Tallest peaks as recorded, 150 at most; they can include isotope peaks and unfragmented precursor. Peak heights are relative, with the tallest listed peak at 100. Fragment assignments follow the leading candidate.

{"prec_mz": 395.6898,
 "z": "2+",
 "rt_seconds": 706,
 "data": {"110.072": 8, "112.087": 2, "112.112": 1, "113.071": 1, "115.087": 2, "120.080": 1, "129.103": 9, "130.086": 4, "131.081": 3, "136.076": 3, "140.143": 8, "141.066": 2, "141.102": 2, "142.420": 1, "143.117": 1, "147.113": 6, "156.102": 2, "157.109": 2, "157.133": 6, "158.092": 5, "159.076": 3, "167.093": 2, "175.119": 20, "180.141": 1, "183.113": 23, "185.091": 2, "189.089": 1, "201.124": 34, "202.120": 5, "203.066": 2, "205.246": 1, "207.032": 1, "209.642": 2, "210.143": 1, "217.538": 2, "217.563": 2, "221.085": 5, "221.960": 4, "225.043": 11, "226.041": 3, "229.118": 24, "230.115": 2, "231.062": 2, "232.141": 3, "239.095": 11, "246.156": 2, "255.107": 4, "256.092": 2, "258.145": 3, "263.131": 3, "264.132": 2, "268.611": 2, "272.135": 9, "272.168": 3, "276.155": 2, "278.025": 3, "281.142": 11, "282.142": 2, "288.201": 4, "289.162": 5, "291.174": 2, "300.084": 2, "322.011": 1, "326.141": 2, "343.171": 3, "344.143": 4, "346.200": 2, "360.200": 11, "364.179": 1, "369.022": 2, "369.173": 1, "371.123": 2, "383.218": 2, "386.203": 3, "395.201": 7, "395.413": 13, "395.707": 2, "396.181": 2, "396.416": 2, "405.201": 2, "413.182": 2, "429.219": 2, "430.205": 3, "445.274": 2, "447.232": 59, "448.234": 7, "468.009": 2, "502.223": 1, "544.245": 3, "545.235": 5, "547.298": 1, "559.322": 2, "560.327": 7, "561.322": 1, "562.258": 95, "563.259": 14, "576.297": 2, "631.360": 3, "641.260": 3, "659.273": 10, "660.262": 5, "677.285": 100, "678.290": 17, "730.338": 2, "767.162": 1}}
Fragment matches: 175.119 y1+ +R; 289.162 y2+ +N; 360.200 y3+ +A; 447.232 y4+ +S; 562.258 y5+ +D; 677.285 y6+ +D; 229.118 b2+ +LD; 344.143 b3+ +D; 157.109 y1-H2O+; 158.092 y1-NH3+; 272.135 y2-NH3+; 343.171 y3-NH3+; 429.219 y4-H2O+; 430.205 y4-NH3+; 544.245 y5-H2O+; 545.235 y5-NH3+; 659.273 y6-H2O+; 660.262 y6-NH3+; 201.124 a2+; 131.081 int SA-CO; 141.066 int SA-H2O; 159.076 int SA; 203.066 int DS; 231.062 int DD; 112.087 Imm-R-NH3; 448.234 y4+ isotope; 563.259 y5+ isotope; 678.290 y6+ isotope
Top candidate: LDDSANR (high, 99%)
Calculated mass: 789.3617 Da
Share of listed intensity explained: 64%
Cleavages seen: 6 of 6
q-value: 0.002
Protein match: Adenylosuccinate lyase (ADSL, P30566)
Position in protein: 331-337
Species: Homo sapiens
Observed mass: 789.365 Da

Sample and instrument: The sample under study is from Homo sapiens. For digestion, trypsin was used. Instrument: Q Exactive, HCD.